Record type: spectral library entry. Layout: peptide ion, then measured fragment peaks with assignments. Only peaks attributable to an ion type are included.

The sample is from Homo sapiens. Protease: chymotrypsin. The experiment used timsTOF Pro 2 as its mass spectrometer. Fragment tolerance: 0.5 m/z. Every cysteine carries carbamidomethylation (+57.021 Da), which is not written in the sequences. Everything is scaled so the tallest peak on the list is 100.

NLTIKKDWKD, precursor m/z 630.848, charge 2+
200.17   8 [a2]
262.17   15 [y2]
311.21   19 [b3-H2O]
448.25   19 [y3]
517.31   25 [y8^2]
564.36   100 [b9^2]
573.86   23 [y9^2]
621.87   20 [precursor-H2O^2]
691.35   30 [y5]
698.48   23 [b6]
796.45   9 [b7-NH3]
813.49   47 [b7]
819.44   25 [y6]
932.53   25 [y7]
933.52   18 [y7+i]
1033.56   39 [y8]
1034.56   30 [y8+i]
Est. probability: 99%

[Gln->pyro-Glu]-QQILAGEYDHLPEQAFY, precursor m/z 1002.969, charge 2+
325.23   5 [a3]
329.18   31 [y2]
353.21   34 [b3]
354.21   11 [b3+i]
400.21   9 [y3]
438.30   12 [a4]
466.30   48 [b4]
528.27   5 [y4]
537.33   75 [b5]
538.33   13 [b5+i]
594.35   14 [b6]
723.38   15 [b7]
724.37   6 [b7+i]
754.35   11 [y6]
803.39   44 [b14^2]
838.91   100 [b15^2]
1120.50   4 [b10-H2O]
1251.57   17 [b11]
1468.60   6 [y12]
Est. probability: 99%

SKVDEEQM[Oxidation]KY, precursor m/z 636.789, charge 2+
216.17   48 [b2]
310.21   27 [y2]
315.23   42 [b3]
430.27   47 [b4]
546.28   57 [b9^2]
585.29   51 [y4]
593.30   25 [y9^2]
627.82   36 [precursor-H2O^2]
714.33   22 [y5]
843.35   28 [y6]
958.38   85 [y7]
959.37   38 [y7+i]
963.40   45 [b8]
964.41   23 [b8+i]
1057.44   100 [y8]
1058.44   50 [y8+i]
Est. probability: 99%

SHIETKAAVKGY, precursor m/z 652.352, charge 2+
208.10   8 [b2-NH3]
225.13   27 [b2]
338.21   20 [b3]
367.23   19 [y3]
439.26   8 [a4]
467.25   17 [b4]
533.33   100 [b10^2]
550.29   8 [b5-H2O]
561.84   26 [b11^2]
608.36   14 [y6]
608.86   11 [y11^2]
643.34   8 [precursor-H2O^2]
736.43   14 [y7]
838.44   14 [b8]
937.51   33 [b9]
966.52   41 [y9]
967.52   20 [y9+i]
1079.59   24 [y10]
Est. probability: 99%